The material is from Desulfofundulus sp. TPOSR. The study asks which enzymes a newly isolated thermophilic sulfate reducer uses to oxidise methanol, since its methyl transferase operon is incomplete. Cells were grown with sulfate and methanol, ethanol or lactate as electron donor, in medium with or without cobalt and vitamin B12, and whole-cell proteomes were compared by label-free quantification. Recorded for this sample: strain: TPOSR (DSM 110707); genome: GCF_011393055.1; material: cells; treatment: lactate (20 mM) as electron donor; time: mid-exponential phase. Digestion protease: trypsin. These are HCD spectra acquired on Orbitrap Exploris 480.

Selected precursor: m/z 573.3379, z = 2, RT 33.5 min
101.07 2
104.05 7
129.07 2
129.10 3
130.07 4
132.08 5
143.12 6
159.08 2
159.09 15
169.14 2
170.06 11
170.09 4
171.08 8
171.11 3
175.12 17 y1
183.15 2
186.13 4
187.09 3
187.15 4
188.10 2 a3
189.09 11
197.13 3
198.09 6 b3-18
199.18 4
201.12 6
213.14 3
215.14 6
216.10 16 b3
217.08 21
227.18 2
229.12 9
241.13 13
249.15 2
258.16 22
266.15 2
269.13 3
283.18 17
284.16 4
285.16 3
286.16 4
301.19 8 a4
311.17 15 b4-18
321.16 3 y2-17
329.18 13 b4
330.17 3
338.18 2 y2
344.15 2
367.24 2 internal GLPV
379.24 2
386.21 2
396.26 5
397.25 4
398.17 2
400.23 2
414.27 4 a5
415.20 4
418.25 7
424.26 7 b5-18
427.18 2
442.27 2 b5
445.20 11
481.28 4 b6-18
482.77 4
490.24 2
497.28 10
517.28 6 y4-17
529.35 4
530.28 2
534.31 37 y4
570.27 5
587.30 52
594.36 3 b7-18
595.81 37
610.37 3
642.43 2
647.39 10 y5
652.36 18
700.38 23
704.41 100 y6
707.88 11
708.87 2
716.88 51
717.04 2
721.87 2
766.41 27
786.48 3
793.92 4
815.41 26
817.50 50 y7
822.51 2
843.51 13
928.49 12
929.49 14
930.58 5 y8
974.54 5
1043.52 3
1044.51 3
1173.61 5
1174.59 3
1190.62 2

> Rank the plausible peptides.
GGTLLGLPVYR
Estimated confidence: confident, 99%
Likely interfering peptide: TDIDLPWER, 2+, precursor 572.79. Ions: 217.08 (b2), 330.17 (b3), 445.20 (b4), 490.24 (y3), 587.30 (y4), 700.38 (y5), 815.41 (y6), 928.49 (y7), 1043.52 (y8)